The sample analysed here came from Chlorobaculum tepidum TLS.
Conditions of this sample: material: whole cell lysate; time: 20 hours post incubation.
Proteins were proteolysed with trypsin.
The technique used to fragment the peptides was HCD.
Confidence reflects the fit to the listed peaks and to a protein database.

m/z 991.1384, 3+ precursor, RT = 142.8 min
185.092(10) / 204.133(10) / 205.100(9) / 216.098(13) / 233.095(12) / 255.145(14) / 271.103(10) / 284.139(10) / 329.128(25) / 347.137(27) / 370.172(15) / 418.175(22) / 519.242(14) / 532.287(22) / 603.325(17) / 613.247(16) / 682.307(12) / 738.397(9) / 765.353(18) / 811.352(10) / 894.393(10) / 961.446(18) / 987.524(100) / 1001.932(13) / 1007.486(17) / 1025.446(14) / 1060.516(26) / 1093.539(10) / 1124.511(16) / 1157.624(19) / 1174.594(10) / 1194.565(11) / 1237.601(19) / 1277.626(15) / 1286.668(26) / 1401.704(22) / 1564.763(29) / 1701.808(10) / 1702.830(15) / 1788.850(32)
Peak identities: 987.524 y9, 1788.850 y16, 1564.763 y14, 347.137 b3, 1286.668 y12, 329.128 b3-H2O, 532.287 y4, 1401.704 y13, 418.175 b4, 1157.624 y11, 603.325 y5, 370.172 int NAPS, 1277.626 y23++, 255.145 y2-NH3, 216.098 int TN, 233.095 b2, 185.092 int PS, 1701.808 y15, 284.139 int PW, 205.100 a2
Candidate: MTNAPSNAPWLSHYDEGIPSSLAPYPR (confidence 0.90)
Chemical formula: C133H195N35O41S
Calculated mass: 2970.3970 Da
Bond coverage: 12 of 26
Neutral mass: 2970.393 Da
Residues the ladder does not order: M1-T2, P5-L11, G17-I18, P19-L22, P24-R27
Likely co-fragmented peptide: GLTEDDLLVDVEVM[+15.9949]DSSK [z=2] - 682.307 y6, 811.352 y7, 1025.446 y9, 1124.511 y10, 1237.601 y11